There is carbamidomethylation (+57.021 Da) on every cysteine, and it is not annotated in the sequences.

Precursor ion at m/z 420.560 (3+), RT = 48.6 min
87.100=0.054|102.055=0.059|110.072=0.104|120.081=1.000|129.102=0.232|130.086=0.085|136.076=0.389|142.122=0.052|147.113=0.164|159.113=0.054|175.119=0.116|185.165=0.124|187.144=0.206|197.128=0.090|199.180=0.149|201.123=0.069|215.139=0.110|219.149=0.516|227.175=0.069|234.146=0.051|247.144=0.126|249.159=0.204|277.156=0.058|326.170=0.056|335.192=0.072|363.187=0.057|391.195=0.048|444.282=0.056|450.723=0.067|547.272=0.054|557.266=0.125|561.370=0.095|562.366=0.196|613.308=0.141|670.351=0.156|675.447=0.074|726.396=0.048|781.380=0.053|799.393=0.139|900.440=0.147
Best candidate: FVLTELGHTDK (confident)
Elemental formula: C57H90N14O18 | Monoisotopic mass: 1258.6558 Da | Matched intensity: 61% | Backbone bonds with an ion: 7 of 10 | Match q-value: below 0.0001 | Precursor neutral mass: 1258.658 Da | Order not shown by the fragments: F1-V2, G7-H8, T9-D10
Peak assignments: 147.113 y1, 363.187 y3, 557.266 y5, 670.351 y6, 799.393 y7, 900.440 y8, 450.723 y8++, 247.144 b2, 129.102 y1-H2O, 130.086 y1-NH3, 781.380 y7-H2O, 391.195 y7-H2O++, 219.149 a2, 187.144 internal-LT-CO, 197.128 internal-LT-H2O, 215.139 internal-LT, 102.055 immonium E, 110.072 immonium H, 120.081 immonium F

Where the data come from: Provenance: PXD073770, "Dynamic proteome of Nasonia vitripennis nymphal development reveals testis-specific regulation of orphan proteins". The sample was taken from Nasonia vitripennis. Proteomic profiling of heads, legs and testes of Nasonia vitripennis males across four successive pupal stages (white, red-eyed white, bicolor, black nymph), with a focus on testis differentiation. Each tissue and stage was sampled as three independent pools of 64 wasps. Protein cleavage by trypsin. Instrument used: Q Exactive HF.